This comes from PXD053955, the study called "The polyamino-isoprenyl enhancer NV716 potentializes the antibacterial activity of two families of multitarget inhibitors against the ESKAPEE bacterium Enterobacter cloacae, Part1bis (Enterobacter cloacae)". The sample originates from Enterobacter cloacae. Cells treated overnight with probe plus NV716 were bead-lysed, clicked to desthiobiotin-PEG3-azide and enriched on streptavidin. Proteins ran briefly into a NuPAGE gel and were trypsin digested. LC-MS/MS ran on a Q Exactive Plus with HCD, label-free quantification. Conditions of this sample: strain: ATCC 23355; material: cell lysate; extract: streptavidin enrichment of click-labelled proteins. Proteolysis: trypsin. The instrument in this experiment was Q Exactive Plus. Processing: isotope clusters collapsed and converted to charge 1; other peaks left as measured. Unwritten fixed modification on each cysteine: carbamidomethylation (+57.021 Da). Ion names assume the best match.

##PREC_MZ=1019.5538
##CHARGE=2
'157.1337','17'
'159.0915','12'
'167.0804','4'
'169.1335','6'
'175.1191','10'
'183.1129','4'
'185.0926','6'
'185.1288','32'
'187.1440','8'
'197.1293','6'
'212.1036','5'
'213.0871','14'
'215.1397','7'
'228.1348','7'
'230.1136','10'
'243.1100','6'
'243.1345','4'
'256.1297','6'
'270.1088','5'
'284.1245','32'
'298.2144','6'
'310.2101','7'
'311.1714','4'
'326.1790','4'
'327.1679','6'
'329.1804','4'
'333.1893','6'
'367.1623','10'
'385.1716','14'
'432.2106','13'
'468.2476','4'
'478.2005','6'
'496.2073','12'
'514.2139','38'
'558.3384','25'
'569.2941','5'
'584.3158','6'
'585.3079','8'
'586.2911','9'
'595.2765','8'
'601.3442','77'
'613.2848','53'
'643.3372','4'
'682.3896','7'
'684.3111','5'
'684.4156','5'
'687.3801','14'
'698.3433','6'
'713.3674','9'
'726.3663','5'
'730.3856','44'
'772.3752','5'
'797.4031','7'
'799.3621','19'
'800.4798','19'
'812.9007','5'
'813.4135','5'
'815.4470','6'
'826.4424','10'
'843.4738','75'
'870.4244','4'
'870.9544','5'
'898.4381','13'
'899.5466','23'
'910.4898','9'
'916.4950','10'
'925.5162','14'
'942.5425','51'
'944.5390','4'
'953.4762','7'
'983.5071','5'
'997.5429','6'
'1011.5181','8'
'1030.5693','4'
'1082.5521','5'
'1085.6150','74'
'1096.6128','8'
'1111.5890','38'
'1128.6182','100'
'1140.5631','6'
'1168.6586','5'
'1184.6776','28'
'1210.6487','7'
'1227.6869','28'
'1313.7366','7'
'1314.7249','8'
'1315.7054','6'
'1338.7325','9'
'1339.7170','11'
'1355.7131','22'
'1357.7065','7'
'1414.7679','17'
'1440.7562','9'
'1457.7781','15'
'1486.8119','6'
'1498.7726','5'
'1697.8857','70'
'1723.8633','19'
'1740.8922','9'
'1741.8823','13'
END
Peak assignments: 175.12: y1 +R, 333.19: y3 +TG, 601.34: y5 +PK(carb), 730.39: y6 +E, 843.47: y7 +I, 942.54: y8 +V, 1128.62: y9 +W, 1227.69: y10 +V, 1457.78: y12 +TE, 1740.89: y15 +PDA, 870.95: y15++, 185.13: b2 +AL, 298.21: b3 +L, 910.49: b9, 584.32: y5-NH3, 713.37: y6-NH3, 826.44: y7-NH3, 925.52: y8-NH3, 1111.59: y9-NH3, 1210.65: y10-NH3, 1338.73: y11-H2O, 1339.72: y11-NH3, 1440.76: y12-NH3, 813.41: y14-H2O++, 1723.86: y15-NH3, 157.13: a2, 185.09: internal-PD-CO, 213.09: internal-PD, 215.14: internal-IE-CO, 243.13: internal-IE, 284.12: internal-PDA, 385.17: internal-PDAT, 514.21: internal-PDATE, 613.28: internal-PDATEV, 159.09: immonium W, 1741.88: y15 iso1
Assignment: ALLPDATEVWVIEPK(carb)TGR
Estimated confidence: very likely, 90%
PTMs: carbamylation on K15
Formula: C92H148N24O28
Theoretical neutral mass: 2037.0895 Da
Mass error: +1.7 ppm
Matched intensity: 55%
Bond coverage: 11 of 17
Protein match: 1,4-alpha-glucan branching enzyme GlgB (glgB, A0A144KHJ5)
Location: 68-85
Precursor neutral mass: 2037.093 Da
Order not fixed by the main ion series: A1-L2, P4-A6, T7-E8, P14-K15, T16-G17